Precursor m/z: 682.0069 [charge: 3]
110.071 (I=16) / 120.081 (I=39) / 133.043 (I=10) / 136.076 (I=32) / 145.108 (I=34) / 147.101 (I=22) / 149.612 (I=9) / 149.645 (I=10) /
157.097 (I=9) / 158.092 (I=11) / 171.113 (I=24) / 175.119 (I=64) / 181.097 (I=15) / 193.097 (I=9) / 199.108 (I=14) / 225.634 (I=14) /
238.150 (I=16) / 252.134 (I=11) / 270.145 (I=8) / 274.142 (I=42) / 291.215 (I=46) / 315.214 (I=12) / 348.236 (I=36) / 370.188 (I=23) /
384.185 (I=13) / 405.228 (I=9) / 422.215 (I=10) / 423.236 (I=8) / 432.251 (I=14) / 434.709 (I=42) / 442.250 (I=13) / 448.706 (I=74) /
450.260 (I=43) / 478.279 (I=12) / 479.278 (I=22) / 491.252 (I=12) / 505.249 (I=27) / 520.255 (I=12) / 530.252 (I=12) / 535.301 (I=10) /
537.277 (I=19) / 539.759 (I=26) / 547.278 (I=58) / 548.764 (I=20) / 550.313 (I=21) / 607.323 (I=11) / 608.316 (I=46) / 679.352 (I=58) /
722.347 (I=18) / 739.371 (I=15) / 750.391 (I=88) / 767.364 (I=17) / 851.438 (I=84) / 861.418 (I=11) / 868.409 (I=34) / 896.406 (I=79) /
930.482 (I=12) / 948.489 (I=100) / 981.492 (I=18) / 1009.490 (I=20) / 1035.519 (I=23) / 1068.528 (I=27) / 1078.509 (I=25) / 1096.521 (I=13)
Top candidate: (itraq4)-MRN(deam)GYELSPTAAANFTR
Confidence: very strong
Modified residues: an iTRAQ 4-plex tag on the N-terminus and deamidation on N3
Chemical formula: C85[13C]3H138N25[15N]O28S
Share of listed intensity explained: 73%
Cleavages seen: 13 of 16
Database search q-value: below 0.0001
From protein: Proteasome subunit beta type-2 (Psmb2, Q9R1P3)
Residues: 69-85
Precursor neutral mass: 2042.999 Da
Residues whose order the peaks leave open: M1-R2, G4-Y5, F15-T16
Explained peaks:
- immonium F, 120.081
- immonium Y, 136.076
- cleaved tag, 145.108
- y(1)-NH3, 158.092
- internal PT-CO, 171.113
- y(1), 175.119
- internal PT-H2O, 181.097
- internal PT, 199.108
- internal PTA-H2O, 252.134
- internal PTA, 270.145
- b(3)^2+, 274.142
- b(5)^2+, 384.185
- y(3)-H2O, 405.228
- y(3), 423.236
- b(2), 432.251
- b(6)^2+, 448.706
- b(7)^2+, 505.249
- y(4)-NH3, 520.255
- b(3)-NH3, 530.252
- y(4), 537.277
- b(8)-H2O^2+, 539.759
- b(3), 547.278
- b(8)^2+, 548.764
- y(5), 608.316
- y(6), 679.352
- a(5), 739.371
- y(7), 750.391
- b(5), 767.364
- y(8), 851.438
- a(6), 868.409
- b(6), 896.406
- y(9)-H2O, 930.482
- y(9), 948.489
- a(7), 981.492
- b(7), 1009.490
- y(10), 1035.519
- a(8), 1068.528
- b(8)-H2O, 1078.509
- b(8), 1096.521

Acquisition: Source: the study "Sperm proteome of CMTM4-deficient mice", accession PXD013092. Taxon: Mus musculus. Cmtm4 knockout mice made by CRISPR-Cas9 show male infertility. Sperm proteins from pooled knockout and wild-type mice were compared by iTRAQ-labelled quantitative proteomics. Conditions of this sample: material: sperm; itraq mix: Cmtm4 knockout and wild type. Proteolysis: trypsin. MS instrument: Q Exactive.